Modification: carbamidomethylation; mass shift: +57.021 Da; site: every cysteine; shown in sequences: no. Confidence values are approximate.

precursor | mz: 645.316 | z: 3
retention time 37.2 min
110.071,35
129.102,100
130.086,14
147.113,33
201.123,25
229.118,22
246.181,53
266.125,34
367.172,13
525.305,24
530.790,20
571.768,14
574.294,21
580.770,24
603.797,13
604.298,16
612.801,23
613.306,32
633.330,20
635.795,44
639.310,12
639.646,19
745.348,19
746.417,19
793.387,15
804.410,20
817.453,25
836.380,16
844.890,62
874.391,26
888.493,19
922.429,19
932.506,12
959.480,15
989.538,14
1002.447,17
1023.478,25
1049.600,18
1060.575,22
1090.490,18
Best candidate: RDDVTSAEQKENTVDVK 0.90
Modified residues: none | Formula: C78H132N24O33 | Calculated mass: 1932.9389 Da | Matched intensity: 41% | Cleavages seen: 6 of 16 | Species: Bacteroides intestinalis | Residues whose order the peaks leave open: R1-A7, E11-D15
Peaks accounted for:
| m/z | ion |
|---|---|
| 147.11 | y1 |
| 246.18 | y2 |
| 804.41 | y7 |
| 932.51 | y8 |
| 530.79 | y9²⁺ |
| 745.35 | b7 |
| 874.39 | b8 |
| 1002.45 | b9 |
| 844.89 | b15²⁺ |
| 129.10 | y1-H2O |
| 130.09 | y1-NH3 |
| 836.38 | b15-NH3²⁺ |
| 639.65 | parent-NH3³⁺ |
Probable second peptide in the scan: VEATAAIEGSGKR (2+), giving b2 229.12, y6 633.33, y7 746.42, y8 817.45, y9 888.49, y10 989.54, y11 1060.58

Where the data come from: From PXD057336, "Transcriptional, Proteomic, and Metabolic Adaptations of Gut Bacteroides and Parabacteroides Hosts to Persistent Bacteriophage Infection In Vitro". The protease here was trypsin. The instrument in this experiment was Orbitrap Exploris 480; ions were fragmented by HCD.